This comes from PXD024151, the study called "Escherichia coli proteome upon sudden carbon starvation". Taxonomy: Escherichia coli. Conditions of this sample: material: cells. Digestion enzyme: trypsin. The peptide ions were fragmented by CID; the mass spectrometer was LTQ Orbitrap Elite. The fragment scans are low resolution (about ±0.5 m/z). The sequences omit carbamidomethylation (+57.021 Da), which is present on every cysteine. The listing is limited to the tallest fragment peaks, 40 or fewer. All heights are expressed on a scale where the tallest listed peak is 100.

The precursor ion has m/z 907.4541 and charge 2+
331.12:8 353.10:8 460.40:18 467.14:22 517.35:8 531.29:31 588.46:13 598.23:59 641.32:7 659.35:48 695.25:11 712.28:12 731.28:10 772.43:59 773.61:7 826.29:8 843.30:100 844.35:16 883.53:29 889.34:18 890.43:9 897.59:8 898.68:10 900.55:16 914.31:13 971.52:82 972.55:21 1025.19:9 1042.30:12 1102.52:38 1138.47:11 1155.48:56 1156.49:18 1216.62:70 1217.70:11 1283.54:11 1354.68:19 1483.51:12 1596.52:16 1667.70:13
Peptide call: (pyro)-QLQNMNMAQLQAEIAK
Estimated confidence: 99%
Next best: none found
PTMs: cyclisation to pyroglutamate on the N-terminus
Molecular formula: C76H128N22O25S2
Calculated mass: 1812.8862 Da
Precursor error: +4.1 ppm
Cleavages seen: 12 of 15
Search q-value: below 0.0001
Protein: 3-demethoxyubiquinol 3-hydroxylase (ubiF, P75728)
Residues: 236-251
Annotated peaks:
y3	331.12
b3	353.10
y4	460.40
b4	467.14
y5	531.29
b5	598.23
y6-H2O	641.32
y6	659.35
b6-NH3	695.25
b6	712.28
y13^2+	731.28
y7	772.43
y7 13C	773.61
b7-NH3	826.29
b7	843.30
b7 13C	844.35
y8-NH3	883.53
parent-H2O^2+	898.68
y8	900.55
b8	914.31
y9	971.52
y9 13C	972.55
b9	1042.30
y10	1102.52
b10-NH3	1138.47
b10	1155.48
b10 13C	1156.49
y11	1216.62
y11 13C	1217.70
b11	1283.54
b12	1354.68
b13	1483.51
b15	1667.70